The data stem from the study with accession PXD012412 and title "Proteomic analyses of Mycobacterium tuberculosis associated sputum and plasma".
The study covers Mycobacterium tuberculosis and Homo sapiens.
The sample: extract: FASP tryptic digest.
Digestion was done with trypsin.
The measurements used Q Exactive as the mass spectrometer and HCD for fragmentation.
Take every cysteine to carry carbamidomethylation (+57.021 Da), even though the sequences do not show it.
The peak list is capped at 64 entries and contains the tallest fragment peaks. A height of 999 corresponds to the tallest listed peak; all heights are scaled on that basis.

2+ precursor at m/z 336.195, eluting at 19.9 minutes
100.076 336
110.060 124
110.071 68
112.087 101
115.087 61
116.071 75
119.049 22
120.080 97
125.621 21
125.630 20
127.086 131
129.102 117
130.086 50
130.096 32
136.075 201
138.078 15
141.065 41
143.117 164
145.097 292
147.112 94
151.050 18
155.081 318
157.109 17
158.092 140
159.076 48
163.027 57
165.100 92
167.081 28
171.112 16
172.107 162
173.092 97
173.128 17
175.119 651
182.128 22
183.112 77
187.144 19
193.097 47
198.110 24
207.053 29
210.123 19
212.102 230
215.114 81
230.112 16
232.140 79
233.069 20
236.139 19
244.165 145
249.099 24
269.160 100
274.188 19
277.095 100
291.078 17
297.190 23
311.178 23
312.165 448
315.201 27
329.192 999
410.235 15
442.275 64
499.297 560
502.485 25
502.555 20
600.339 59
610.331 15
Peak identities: 329.19 -> y(3), 175.12 -> y(1), 499.30 -> y(5), 312.17 -> y(3)-NH3, 155.08 -> b(2)-H2O, 145.10 -> a(2), 212.10 -> b(3)-H2O, 143.12 -> internal GI-CO, 158.09 -> y(1)-NH3, 112.09 -> Imm-R-NH3, 173.09 -> b(2), 215.11 -> y(2)-NH3, 232.14 -> y(2), 442.28 -> y(4), 600.34 -> y(6), 159.08 -> internal TG, 141.07 -> internal TG-H2O, 157.11 -> y(1)-H2O, 230.11 -> b(3), 171.11 -> internal GI
Proposed peptides:
* ATGIPGR (prob. 50%)
* ATGLPGR (prob. 50%)